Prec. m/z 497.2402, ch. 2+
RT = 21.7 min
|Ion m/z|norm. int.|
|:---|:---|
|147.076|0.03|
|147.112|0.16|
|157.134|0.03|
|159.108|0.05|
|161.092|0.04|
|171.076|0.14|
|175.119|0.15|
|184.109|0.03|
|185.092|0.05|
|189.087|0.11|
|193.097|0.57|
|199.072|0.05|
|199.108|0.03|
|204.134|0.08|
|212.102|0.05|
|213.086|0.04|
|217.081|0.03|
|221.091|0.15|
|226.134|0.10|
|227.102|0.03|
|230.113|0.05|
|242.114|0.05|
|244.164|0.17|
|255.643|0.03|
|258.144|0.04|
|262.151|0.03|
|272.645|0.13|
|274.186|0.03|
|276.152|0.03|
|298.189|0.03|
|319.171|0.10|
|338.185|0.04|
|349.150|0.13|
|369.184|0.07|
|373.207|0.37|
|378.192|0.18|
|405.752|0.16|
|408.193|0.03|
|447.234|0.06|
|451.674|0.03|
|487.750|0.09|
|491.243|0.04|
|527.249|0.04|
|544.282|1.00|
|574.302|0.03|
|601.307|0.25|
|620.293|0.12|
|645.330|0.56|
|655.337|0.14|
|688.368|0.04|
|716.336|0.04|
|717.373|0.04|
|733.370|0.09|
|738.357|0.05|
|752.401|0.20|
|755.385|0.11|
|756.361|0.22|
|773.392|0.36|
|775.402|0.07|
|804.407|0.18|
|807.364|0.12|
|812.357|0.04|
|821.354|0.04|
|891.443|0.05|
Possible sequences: {"GYQTPQGSR": "99%"}
Modifications: none | Calculated mass: 992.4676 Da | Matched intensity: 51% | Bond coverage: 7 of 8 | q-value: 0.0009 | Source protein: (thale cress) hypothetical protein (AT9943_LOCUS15160, A0A7G2EYF9) | Location: 360-368 | Measured neutral mass: 992.466 Da | Residues the ladder does not order: G1-Y2
Annotation: y1 (175.119); y2 (262.151); y3 (319.171); y4 (447.234); y5 (544.282); y5^2+ (272.645); y6 (645.330); y7 (773.392); b2 (221.091); b3 (349.150); y7-H2O (755.385); y7-NH3 (756.361); y7-H2O^2+ (378.192); a2 (193.097); int(TP) (199.108); int(QT-H2O) (212.102); int(QT) (230.113)

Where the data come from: Taxon: Arabidopsis thaliana. Digestion was done with trypsin.